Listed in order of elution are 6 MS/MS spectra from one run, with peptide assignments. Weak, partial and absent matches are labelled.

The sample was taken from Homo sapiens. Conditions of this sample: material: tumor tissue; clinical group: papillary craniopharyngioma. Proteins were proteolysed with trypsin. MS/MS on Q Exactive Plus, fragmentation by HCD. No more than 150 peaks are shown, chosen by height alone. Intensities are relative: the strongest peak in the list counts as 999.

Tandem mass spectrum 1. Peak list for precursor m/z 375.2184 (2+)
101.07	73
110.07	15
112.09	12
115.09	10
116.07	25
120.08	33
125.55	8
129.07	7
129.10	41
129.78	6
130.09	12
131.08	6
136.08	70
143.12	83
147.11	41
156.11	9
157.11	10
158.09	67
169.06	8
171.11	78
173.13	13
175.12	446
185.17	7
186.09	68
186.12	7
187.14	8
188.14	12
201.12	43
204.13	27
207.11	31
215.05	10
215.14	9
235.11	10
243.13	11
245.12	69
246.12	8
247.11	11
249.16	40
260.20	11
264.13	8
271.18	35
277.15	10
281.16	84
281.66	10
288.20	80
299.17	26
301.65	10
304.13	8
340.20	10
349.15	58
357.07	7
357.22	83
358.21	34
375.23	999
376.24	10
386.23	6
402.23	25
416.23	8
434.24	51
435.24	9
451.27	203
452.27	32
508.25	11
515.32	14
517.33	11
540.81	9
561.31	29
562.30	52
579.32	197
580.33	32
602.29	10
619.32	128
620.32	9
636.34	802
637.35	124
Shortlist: no peptide assigned

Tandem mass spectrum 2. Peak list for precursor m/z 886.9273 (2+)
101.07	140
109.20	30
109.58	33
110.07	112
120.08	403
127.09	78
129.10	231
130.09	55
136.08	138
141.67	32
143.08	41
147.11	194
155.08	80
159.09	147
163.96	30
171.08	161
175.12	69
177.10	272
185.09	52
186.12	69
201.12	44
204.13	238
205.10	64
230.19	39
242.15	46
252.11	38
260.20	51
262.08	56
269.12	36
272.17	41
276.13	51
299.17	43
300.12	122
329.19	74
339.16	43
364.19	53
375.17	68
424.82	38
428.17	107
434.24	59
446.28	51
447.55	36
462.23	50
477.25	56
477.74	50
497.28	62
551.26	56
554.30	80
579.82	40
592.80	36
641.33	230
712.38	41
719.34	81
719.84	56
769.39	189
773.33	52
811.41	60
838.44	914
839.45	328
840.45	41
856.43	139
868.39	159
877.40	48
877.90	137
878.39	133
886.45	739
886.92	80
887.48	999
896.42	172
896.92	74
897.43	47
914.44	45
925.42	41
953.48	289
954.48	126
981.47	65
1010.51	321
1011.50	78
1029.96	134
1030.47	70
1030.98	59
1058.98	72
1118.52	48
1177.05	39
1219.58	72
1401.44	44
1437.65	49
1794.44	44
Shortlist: unassigned

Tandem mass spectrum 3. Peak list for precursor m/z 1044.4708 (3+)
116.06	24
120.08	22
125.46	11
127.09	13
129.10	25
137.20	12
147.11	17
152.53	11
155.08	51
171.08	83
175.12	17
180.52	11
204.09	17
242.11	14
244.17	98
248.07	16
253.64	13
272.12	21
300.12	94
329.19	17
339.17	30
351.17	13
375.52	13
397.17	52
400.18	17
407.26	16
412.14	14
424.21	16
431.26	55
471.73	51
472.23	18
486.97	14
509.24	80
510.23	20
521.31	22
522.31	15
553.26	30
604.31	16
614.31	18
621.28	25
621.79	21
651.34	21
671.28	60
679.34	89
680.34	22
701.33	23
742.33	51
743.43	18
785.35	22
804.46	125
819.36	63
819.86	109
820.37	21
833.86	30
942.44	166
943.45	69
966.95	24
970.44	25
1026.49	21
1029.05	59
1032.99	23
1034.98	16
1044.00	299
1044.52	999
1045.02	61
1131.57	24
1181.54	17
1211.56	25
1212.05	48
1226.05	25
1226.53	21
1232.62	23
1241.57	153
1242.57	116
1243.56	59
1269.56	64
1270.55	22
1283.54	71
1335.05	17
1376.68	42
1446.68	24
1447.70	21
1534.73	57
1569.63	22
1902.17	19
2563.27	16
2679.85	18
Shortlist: no confident match

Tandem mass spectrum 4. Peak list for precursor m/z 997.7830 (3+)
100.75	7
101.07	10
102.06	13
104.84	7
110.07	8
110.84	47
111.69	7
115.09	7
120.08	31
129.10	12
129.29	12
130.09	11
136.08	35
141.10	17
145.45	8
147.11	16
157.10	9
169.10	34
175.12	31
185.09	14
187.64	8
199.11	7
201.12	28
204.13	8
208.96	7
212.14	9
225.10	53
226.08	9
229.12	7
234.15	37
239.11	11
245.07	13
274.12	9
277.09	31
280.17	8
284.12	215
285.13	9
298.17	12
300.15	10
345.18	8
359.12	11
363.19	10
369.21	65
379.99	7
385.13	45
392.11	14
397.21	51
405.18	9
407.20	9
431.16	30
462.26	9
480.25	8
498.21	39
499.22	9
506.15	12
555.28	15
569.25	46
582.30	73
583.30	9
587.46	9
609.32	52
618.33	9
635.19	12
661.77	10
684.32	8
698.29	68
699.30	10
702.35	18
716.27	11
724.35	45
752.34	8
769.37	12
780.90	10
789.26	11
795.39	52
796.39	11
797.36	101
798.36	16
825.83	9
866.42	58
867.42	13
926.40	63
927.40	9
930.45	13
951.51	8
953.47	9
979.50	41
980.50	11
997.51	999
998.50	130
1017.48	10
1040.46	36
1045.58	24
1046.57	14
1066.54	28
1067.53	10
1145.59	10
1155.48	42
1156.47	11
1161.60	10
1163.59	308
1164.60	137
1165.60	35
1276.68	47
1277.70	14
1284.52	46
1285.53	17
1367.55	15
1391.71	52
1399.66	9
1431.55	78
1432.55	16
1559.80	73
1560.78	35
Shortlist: unassigned

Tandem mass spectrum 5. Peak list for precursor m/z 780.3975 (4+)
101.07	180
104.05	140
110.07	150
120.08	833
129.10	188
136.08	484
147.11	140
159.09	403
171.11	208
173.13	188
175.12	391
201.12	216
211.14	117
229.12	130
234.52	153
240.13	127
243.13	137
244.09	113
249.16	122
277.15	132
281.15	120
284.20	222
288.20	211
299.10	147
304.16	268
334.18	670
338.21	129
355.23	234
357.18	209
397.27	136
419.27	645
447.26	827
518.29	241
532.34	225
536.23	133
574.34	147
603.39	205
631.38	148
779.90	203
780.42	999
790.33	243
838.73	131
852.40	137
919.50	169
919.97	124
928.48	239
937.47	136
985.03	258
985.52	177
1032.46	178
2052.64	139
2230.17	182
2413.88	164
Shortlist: no peptide assigned

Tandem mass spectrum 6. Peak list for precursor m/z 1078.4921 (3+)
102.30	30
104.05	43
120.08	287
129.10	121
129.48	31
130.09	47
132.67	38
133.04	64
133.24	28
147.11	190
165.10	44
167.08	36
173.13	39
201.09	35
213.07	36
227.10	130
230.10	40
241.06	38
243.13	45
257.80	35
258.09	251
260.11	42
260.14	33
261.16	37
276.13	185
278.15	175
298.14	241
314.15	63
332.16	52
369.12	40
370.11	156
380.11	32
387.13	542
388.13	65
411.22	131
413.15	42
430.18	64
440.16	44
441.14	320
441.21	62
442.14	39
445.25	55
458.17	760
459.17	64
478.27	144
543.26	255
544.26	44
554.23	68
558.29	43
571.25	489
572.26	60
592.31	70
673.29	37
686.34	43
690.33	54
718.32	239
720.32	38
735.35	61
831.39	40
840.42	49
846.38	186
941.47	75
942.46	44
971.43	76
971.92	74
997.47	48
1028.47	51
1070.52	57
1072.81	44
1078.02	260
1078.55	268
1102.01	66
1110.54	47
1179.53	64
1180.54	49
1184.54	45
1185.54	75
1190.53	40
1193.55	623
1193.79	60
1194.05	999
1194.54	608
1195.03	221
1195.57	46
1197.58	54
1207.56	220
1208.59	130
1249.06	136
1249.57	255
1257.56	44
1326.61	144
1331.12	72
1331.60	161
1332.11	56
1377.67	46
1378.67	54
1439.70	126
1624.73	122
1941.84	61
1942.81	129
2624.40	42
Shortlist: unassigned